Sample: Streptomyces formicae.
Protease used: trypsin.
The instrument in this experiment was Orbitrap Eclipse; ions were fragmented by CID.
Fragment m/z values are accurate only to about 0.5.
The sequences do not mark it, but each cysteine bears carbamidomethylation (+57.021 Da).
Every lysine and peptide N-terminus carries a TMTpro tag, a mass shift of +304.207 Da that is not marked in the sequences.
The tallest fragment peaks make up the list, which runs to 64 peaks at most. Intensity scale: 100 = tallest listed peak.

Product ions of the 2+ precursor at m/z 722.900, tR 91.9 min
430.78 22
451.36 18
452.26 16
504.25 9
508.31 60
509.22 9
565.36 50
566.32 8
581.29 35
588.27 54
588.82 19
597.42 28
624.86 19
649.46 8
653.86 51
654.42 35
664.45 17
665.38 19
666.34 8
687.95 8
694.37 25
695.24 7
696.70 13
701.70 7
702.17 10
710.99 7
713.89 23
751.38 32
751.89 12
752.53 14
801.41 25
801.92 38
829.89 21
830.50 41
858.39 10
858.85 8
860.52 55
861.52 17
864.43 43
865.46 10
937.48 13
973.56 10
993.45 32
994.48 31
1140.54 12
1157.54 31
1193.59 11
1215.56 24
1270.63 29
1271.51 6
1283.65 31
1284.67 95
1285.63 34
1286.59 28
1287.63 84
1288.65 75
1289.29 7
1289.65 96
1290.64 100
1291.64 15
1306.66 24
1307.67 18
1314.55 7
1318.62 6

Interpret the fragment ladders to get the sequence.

From precursor m/z 722.900 and charge 2+, the neutral mass comes to 1443.785 Da.

y series read C-terminus first; origin at water plus a proton (19.018):
y? 451.36: +432.34 = tentatively K(+304.21)
y? 508.31: +56.95 = G
y? 751.38: +243.07 = possibly D + Q, or E + N, or G + W, or R + S (order not shown)
y? 864.43: +113.05 = L/I
y? 993.45: +129.02 = E
Delta mass, final y ion to intact peptide (MH+): 451.34 = F with the terminal +304.21

b series from the N-terminal end, starting value H+ (1.007):
b1 452.26: +451.25 = F with the terminal +304.21
b2 581.29: +129.03 = E
b? 937.48: +356.19 = a stretch of undetermined residues
b? 1157.54: +220.06 = possibly G + Y (order not shown)
b? 1270.63: +113.09 = L/I
From the last b ion to the whole peptide (MH+ - H2O): 156.15 = R

b 1157.54 plus y 451.36 differs from the neutral mass plus two protons by 163.10 = Y

The steps fix FEL[gap 243.07]GYLR, where a mass stands for residues that they leave open. L = Leu or Ile.

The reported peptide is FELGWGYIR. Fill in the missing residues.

The gap of 243.07 is GW, calculated 243.101.
Total: 1443.784 Da calculated, 1443.785 Da from the precursor.

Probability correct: 99%
Fragment annotation:
| m/z | ion |
|---|---|
| 508.31 | y(4) |
| 864.43 | y(7) |
| 581.29 | b(2) |
| 751.38 | y(6) |
| 993.45 | y(8) |
| 1157.54 | b(7) |
| 1270.63 | b(8) |
| 694.37 | b(3) or y(5) |
| 713.89 | prec-H2O²⁺ |
| 451.36 | y(3) |
| 452.26 | b(1) |
| 937.48 | b(5) |
| 865.46 | y(7) 13C |
| 509.22 | y(4) 13C |
| 1271.51 | b(8) 13C |